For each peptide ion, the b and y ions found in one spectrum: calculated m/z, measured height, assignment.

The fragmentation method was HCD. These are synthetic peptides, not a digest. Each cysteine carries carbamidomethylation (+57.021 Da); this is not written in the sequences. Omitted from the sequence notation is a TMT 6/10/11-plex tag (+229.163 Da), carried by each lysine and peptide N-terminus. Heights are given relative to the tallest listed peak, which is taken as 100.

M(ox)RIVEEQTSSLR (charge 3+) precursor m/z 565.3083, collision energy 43
[
mz:175.12 ab:100.0 <y1>
mz:267.16 ab:5.0 <b2^2>
mz:288.20 ab:10.0 <y2>
mz:323.70 ab:1.0 <b3^2>
mz:373.23 ab:1.0 <b4^2>
mz:375.24 ab:15.0 <y3>
mz:377.21 ab:1.0 <b1>
mz:437.75 ab:2.0 <b5^2>
mz:462.27 ab:32.0 <y4>
mz:502.28 ab:4.0 <b6^2>
mz:533.31 ab:2.0 <b2>
mz:563.31 ab:41.0 <y5>
mz:616.83 ab:2.0 <b8^2>
mz:659.36 ab:27.0 <y11^2>
mz:691.37 ab:24.0 <y6>
mz:820.42 ab:19.0 <y7>
mz:949.46 ab:15.0 <y8>
mz:1048.53 ab:10.0 <y9>
mz:1161.61 ab:6.0 <y10>
]

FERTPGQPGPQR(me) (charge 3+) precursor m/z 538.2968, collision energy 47
[
mz:189.13 ab:100.0 <y1>
mz:207.63 ab:6.0 <y3^2>
mz:236.14 ab:10.0 <y4^2>
mz:284.66 ab:10.0 <y5^2>
mz:317.19 ab:6.0 <y2>
mz:331.69 ab:20.0 <b3^2>
mz:377.24 ab:93.0 <b1>
mz:382.22 ab:7.0 <b4^2>
mz:414.25 ab:15.0 <y3>
mz:459.26 ab:19.0 <b6^2>
mz:471.27 ab:41.0 <y4>
mz:506.28 ab:100.0 <b2>
mz:523.29 ab:70.0 <b7^2>
mz:568.32 ab:100.0 <y5>
mz:571.81 ab:8.0 <b8^2>
mz:600.32 ab:31.0 <b9^2>
mz:696.38 ab:5.0 <y6>
mz:753.40 ab:13.0 <y7>
mz:850.45 ab:34.0 <y8>
mz:917.50 ab:7.0 <b6>
mz:951.50 ab:10.0 <y9>
mz:1045.56 ab:8.0 <b7>
]

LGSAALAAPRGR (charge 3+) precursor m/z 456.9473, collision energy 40
[
mz:175.12 ab:23.0 <y1>
mz:232.14 ab:13.0 <y2>
mz:243.15 ab:11.0 <y4^2>
mz:278.67 ab:7.0 <y5^2>
mz:314.19 ab:8.0 <y6^2>
mz:343.25 ab:14.0 <b1>
mz:370.73 ab:7.0 <y7^2>
mz:388.24 ab:1.0 <y3>
mz:400.28 ab:10.0 <b2>
mz:406.25 ab:5.0 <y8^2>
mz:441.77 ab:4.0 <y9^2>
mz:485.29 ab:18.0 <y4>
mz:487.31 ab:44.0 <b3>
mz:513.79 ab:18.0 <y11^2>
mz:556.33 ab:11.0 <y5>
mz:558.34 ab:89.0 <b4>
mz:569.35 ab:4.0 <b10^2>
mz:597.86 ab:3.0 <b11^2>
mz:627.37 ab:20.0 <y6>
mz:629.38 ab:100.0 <b5>
mz:740.45 ab:9.0 <y7>
mz:742.47 ab:21.0 <b6>
mz:811.49 ab:7.0 <y8>
mz:813.50 ab:8.0 <b7>
mz:882.53 ab:3.0 <y9>
mz:884.54 ab:2.0 <b8>
mz:969.56 ab:2.0 <y10>
mz:1026.58 ab:8.0 <y11>
]

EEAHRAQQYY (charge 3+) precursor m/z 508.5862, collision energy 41
[
mz:182.08 ab:38.0 <y1>
mz:345.14 ab:5.0 <y2>
mz:348.68 ab:5.0 <b4^2>
mz:359.21 ab:22.0 <b1>
mz:426.73 ab:43.0 <b5^2>
mz:462.25 ab:27.0 <b6^2>
mz:488.26 ab:57.0 <b2>
mz:526.28 ab:100.0 <b7^2>
mz:559.29 ab:41.0 <b3>
mz:590.31 ab:57.0 <b8^2>
mz:696.35 ab:17.0 <b4>
mz:1051.55 ab:6.0 <b7>
]

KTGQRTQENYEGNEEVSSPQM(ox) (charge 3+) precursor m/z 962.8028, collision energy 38
[
mz:166.05 ab:11.0 <y1>
mz:294.11 ab:15.0 <y2>
mz:391.16 ab:100.0 <y3>
mz:478.20 ab:13.0 <y4>
mz:515.33 ab:1.0 <b5^2>
mz:565.86 ab:1.0 <b6^2>
mz:587.43 ab:8.0 <b1>
mz:629.89 ab:2.0 <b7^2>
mz:688.48 ab:2.0 <b2>
mz:694.41 ab:7.0 <b8^2>
mz:751.43 ab:10.0 <b9^2>
mz:832.96 ab:7.0 <b10^2>
mz:873.56 ab:2.0 <b4>
mz:897.48 ab:20.0 <b11^2>
mz:925.99 ab:7.0 <b12^2>
mz:983.01 ab:17.0 <b13^2>
mz:1029.66 ab:1.0 <b5>
mz:1047.53 ab:28.0 <b14^2>
mz:1112.06 ab:51.0 <b15^2>
mz:1161.59 ab:10.0 <b16^2>
mz:1205.11 ab:8.0 <b17^2>
mz:1248.62 ab:4.0 <b18^2>
mz:1387.81 ab:1.0 <b8>
]

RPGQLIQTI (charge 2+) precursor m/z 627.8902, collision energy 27
[
mz:132.10 ab:7.0 <y1>
mz:233.15 ab:27.0 <y2>
mz:334.71 ab:2.0 <b4^2>
mz:361.21 ab:11.0 <y3>
mz:386.27 ab:26.0 <b1>
mz:391.25 ab:7.0 <b5^2>
mz:447.79 ab:24.0 <b6^2>
mz:474.29 ab:1.0 <y4>
mz:511.82 ab:97.0 <b7^2>
mz:562.34 ab:100.0 <b8^2>
mz:668.40 ab:3.0 <b4>
mz:781.49 ab:4.0 <b5>
mz:869.51 ab:9.0 <y8>
mz:894.57 ab:14.0 <b6>
mz:1022.63 ab:10.0 <b7>
mz:1123.68 ab:1.0 <b8>
]